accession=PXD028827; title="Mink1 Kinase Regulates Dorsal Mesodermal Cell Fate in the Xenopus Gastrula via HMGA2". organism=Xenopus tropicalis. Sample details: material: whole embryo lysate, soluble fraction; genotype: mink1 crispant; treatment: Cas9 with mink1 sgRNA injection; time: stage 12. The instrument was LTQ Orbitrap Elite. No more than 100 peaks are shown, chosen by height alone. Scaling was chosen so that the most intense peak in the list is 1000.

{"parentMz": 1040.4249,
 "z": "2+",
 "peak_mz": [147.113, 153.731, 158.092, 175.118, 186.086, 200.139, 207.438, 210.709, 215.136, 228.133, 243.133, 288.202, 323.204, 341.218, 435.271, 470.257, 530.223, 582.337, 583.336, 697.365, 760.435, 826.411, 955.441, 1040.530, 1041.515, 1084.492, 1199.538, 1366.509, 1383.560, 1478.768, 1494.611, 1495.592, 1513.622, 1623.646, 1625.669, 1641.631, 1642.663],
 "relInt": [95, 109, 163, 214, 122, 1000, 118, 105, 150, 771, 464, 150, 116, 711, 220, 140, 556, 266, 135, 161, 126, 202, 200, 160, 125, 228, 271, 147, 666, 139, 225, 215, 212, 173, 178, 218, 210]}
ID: NLLEEDS(ph)DEEEDFFLR - very strong
PTMs: phosphorylation on S7 | Molecular formula: C86H127N20O38P | Mass error: -0.3 ppm | Explained intensity: 67% | Backbone bonds with an ion: 12 of 15 | Precursor neutral mass: 2078.835 Da
Identified fragments:
y1-NH3 158.092
y1 175.118
a2 200.139
int(LE-CO) 215.136
b2 228.133
int(LE) 243.133
y2 288.202
b3-H2O 323.204
b3 341.218
y3 435.271
b4 470.257
y4 582.337
y4 13C 583.336
y5 697.365
y6 826.411
y7 955.441
y8 1084.492
y10 1366.509
y11-H3PO4 1383.560
y13-H3PO4 1641.631